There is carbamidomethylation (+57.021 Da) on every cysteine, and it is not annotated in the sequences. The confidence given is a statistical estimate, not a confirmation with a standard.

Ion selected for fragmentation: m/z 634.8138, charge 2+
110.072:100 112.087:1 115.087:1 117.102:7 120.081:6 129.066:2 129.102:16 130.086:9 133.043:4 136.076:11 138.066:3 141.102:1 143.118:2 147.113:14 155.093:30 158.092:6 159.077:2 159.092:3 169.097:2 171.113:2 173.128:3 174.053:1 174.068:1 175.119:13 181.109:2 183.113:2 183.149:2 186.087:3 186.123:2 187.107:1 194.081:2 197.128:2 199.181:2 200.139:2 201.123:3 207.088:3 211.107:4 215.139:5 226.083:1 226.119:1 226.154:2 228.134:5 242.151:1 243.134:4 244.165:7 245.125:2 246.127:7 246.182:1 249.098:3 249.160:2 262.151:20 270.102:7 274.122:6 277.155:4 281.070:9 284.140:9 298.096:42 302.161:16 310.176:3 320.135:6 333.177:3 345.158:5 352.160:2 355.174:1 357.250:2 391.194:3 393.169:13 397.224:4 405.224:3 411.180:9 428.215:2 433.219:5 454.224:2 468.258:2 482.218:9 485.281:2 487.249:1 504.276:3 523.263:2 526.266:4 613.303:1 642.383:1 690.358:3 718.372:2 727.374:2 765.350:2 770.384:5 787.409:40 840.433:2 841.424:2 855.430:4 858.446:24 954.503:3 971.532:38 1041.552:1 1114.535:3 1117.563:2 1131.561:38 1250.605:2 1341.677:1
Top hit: HCLAPWIESR
Confidence: possible
Next best: HCIAPWIESR, possible
Neutral mass: 1267.613 Da
Peaks accounted for for the first candidate: 110.072 = imm H; 112.087 = imm R-17; 133.043 = imm C(cam); 141.102 = internal AP-28; 158.092 = y1-17; 159.092 = imm W; 169.097 = internal AP; 175.119 = y1; 215.139 = internal IE-28; 243.134 = internal IE; 245.125 = y2-17; 246.127 = internal CL-28; 262.151 = y2; 270.102 = a2; 274.122 = internal CL; 284.140 = internal PW; 298.096 = b2; 345.158 = internal CLA; 355.174 = internal APW; 391.194 = y3; 393.169 = b3-18; 397.224 = internal PWI; 411.180 = b3; 454.224 = a4; 468.258 = internal LAPW; 482.218 = b4; 487.249 = y4-17; 504.276 = y4; 526.266 = internal PWIE; 690.358 = y5; 765.350 = b6; 770.384 = y6-17; 787.409 = y6; 840.433 = y7-18; 841.424 = y7-17; 858.446 = y7; 954.503 = y8-17; 971.532 = y8; 1114.535 = y9-17; 1131.561 = y9

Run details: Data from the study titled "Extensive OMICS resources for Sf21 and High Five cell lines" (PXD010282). The study covers Spodoptera frugiperda and Trichoplusia ni. Proteolysis: trypsin. The software merged each recognised isotope cluster into one peak at charge 1.